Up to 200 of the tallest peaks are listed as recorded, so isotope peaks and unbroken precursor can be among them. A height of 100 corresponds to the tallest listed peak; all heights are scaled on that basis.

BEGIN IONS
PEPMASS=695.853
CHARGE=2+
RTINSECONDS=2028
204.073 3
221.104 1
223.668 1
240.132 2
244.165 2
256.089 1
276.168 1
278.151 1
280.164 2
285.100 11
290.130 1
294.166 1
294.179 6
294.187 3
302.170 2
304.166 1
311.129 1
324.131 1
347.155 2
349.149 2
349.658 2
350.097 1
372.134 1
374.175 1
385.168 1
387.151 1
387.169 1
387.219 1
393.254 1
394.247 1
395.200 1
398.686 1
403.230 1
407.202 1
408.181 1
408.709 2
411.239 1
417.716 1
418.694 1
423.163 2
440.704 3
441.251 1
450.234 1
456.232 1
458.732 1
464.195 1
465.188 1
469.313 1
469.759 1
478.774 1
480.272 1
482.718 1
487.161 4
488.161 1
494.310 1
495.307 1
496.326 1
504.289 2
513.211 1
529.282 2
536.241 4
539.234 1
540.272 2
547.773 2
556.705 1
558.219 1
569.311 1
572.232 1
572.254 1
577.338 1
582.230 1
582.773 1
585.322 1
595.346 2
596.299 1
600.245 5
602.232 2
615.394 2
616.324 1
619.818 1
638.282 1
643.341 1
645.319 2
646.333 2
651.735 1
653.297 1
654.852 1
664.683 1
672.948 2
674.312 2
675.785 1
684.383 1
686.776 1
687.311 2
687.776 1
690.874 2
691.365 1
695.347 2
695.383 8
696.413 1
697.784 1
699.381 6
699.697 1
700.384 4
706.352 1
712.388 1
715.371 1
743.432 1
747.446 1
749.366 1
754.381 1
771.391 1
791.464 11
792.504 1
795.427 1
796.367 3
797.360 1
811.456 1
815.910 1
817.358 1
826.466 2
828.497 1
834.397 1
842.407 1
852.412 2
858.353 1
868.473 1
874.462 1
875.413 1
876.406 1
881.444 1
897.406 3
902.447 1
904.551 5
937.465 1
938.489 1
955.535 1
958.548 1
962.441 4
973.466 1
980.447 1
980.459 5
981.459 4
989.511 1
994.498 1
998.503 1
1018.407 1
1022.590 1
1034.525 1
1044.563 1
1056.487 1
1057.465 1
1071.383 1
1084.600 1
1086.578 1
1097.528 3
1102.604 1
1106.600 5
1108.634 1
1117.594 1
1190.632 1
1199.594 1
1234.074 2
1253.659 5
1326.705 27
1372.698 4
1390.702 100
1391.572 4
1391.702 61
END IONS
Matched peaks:
221.10	b(2)-CH4SO
276.17	y(2)-H2O
285.10	b(2)
294.18	y(2)
302.17	int. VTT
349.15	b(6)²⁺
372.13	b(3)
393.25	y(3)
398.69	b(7)²⁺
423.16	b(4)-CH4SO
487.16	b(4)
488.16	b(4) iso1
540.27	b(10)-H2O²⁺
577.34	y(5)-H2O
582.23	b(5)-H2O
595.35	y(5)
600.25	b(5)
791.46	y(7)
796.37	b(7)
897.41	b(8)
904.55	y(8)
980.45	b(9)-H2O
1097.53	b(10)
1106.60	y(10)
1253.66	y(11)
1390.70	p
1391.70	p iso1
Assignment: HM[Oxidation]SDLPVTTVFK
Posterior probability: 99%
Intensity explained: 51%
Backbone bonds with an ion: 10 of 11
Source protein: ADP-heptose--LPS heptosyltransferase (CCNA_00390, A0A0H3C4G4)
Protein positions: 306-317
Species: Caulobacter vibrioides
Precursor neutral mass: 1389.691 Da
Residues whose order the peaks leave open: F11-K12

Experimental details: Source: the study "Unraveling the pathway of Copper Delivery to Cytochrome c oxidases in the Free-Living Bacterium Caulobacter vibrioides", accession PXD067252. Organism(s): Caulobacter vibrioides NA1000. Protease for the digest: trypsin. Acquired on timsTOF Pro.